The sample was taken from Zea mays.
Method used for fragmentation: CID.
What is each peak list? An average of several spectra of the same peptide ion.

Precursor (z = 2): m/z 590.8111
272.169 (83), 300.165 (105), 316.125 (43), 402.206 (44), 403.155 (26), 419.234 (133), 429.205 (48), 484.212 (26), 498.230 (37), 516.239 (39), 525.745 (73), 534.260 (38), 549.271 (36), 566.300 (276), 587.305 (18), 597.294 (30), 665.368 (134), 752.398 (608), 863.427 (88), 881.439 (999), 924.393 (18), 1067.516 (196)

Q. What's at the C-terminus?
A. Arginine, written R.

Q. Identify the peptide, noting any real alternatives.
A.
1. IWESVFPFR	0.99

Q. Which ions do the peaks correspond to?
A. 272.169 a2, 300.165 b2, 316.125 int(WE), 402.206 y3-NH3, 403.155 int(WES), 419.234 y3, 429.205 b3, 498.230 b4-H2O, 516.239 b4, 525.745 y8-NH3++, 534.260 y8++, 549.271 y4-NH3, 566.300 y4, 597.294 b5-H2O, 665.368 y5, 752.398 y6, 863.427 y7-H2O, 881.439 y7, 1067.516 y8

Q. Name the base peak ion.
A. At m/z 881.439: y7, corresponding to the last 7 residues (ESVFPFR), charge 1+.

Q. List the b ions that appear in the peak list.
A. b2, b3 and b4.

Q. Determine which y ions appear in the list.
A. y3, y4, y5, y6, y7 and y8.